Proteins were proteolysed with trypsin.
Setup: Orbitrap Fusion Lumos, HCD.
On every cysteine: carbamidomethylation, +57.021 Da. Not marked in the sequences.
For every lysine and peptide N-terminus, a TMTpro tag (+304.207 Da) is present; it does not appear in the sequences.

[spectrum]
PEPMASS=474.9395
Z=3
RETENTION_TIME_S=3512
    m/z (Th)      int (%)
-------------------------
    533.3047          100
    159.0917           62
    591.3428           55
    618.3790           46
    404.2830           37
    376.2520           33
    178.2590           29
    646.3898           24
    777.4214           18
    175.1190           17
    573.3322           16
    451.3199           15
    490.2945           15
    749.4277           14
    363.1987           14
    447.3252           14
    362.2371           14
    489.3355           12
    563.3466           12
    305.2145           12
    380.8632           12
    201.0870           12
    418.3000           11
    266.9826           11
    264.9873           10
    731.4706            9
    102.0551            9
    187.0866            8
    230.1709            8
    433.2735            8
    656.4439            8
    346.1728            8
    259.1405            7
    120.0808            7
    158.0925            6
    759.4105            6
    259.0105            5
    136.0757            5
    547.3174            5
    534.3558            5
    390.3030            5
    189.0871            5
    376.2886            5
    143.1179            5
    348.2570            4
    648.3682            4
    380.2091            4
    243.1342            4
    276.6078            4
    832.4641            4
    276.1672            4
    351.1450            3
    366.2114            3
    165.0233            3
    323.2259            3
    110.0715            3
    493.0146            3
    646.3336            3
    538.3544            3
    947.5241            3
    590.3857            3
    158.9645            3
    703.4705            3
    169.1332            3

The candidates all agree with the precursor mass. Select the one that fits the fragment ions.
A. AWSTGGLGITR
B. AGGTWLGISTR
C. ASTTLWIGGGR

Answer: B
b and y ion matches: 3 for A, 12 for B and 2 for C.

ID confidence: high
Marked peaks:
- 158.0925: y1-NH3
- 159.0917: imm. W
- 175.1190: y1
- 189.0871: int ST
- 259.1405: y2-NH3
- 276.1672: y2
- 305.2145: intact tag
- 346.1728: y3-NH3
- 348.2570: a1
- 363.1987: y3
- 376.2520: b1
- 433.2735: b2
- 490.2945: b3
- 533.3047: y5
- 563.3466: a4
- 573.3322: b4-H2O
- 591.3428: b4
- 646.3898: y6
- 749.4277: a5
- 759.4105: b5-H2O
- 777.4214: b5
- 832.4641: y7
- 947.5241: b7